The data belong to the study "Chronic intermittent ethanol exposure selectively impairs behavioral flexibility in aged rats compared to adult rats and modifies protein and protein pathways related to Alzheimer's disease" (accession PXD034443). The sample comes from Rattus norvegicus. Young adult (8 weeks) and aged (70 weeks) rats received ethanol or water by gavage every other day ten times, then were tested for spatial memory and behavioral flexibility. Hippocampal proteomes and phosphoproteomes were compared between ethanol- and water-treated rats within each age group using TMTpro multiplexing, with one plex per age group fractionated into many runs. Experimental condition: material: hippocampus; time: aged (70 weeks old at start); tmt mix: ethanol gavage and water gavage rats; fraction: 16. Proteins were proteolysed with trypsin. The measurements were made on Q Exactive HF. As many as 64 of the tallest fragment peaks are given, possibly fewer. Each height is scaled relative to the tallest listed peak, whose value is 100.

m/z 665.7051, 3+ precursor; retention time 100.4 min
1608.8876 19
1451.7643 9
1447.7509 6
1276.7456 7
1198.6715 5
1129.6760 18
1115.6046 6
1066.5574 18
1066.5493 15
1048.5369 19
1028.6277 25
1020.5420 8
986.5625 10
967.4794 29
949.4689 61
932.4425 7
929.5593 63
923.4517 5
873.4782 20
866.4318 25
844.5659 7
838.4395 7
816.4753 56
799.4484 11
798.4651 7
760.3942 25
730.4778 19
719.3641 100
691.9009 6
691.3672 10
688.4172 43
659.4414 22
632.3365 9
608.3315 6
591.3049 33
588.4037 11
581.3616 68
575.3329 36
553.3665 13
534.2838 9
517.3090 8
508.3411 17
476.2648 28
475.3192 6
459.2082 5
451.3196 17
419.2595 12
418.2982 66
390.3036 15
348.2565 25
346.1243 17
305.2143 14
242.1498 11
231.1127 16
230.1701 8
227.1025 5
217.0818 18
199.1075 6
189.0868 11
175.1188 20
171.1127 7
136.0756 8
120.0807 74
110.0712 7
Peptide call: (tmtpro)-NDGQFTVIQLVGMLR - 0.99
Calculated mass: 1994.0944 Da; Precursor mass error: -0.5 ppm; Intensity explained: 56%; Cleavages seen: 12 of 14; Observed mass: 1994.093 Da; Stretches of unproven order: G12-L14
Fragment matches: 120.08 imm. F; 175.12 y1; 242.15 IQ internal; 305.21 tag ion; 419.26 b1; 476.26 y4; 534.28 b2; 575.33 y5; 591.30 b3; 688.42 y6; 691.37 a4; 719.36 b4; 799.45 y7-NH3; 816.48 y7; 838.44 a5; 866.43 b5; 929.56 y8; 949.47 b6-H2O; 967.48 b6; 1028.63 y9; 1048.54 b7-H2O; 1066.55 b7; 1129.68 y10; 1276.75 y11